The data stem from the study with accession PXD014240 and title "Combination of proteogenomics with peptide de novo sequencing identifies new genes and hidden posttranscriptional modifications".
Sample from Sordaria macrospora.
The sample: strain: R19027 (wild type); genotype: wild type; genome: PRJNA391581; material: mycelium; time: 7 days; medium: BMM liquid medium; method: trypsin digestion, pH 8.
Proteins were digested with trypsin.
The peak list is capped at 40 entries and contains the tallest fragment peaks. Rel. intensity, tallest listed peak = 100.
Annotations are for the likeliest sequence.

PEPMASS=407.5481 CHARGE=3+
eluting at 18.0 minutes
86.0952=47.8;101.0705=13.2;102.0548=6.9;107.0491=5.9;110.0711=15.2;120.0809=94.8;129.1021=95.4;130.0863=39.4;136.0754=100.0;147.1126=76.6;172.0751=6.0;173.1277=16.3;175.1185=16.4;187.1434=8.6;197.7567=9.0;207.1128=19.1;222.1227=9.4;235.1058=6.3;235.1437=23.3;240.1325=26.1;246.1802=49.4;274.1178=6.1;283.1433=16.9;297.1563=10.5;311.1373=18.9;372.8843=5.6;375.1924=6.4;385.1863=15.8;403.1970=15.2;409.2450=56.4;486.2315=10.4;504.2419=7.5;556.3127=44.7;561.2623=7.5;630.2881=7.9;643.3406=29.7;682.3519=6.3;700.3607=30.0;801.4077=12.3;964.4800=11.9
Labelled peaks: 101.0705 [a1]; 120.0809 [b2-H2O++]; 129.1021 [y1-H2O]; 130.0863 [y1-NH3]; 136.0754 [imm(Y)]; 147.1126 [y1]; 207.1128 [internal SF-CO]; 235.1058 [internal SF]; 240.1325 [b2-NH3]; 246.1802 [y2]; 283.1433 [internal FY-CO]; 311.1373 [internal FY]; 403.1970 [b3-NH3]; 409.2450 [y3]; 504.2419 [b4-NH3]; 556.3127 [y4]; 561.2623 [b5-NH3]; 643.3406 [y5]; 682.3519 [y6-H2O]; 700.3607 [y6]; 801.4077 [y7]; 964.4800 [y8]
Proposed peptide: QKYTGSFYVK (99%)
Mods: none | Formula: C58H85N13O16 | Theoretical neutral mass: 1219.6237 Da | Matched intensity: 77% | Backbone bonds with an ion: 8 of 9 | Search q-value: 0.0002 | Source protein: non-reducing end alpha-L-arabinofuranosidase (SMACR_03542, A0A8S9A4T6) | Protein positions: 138-147 | Order taken from the database: Q1-K2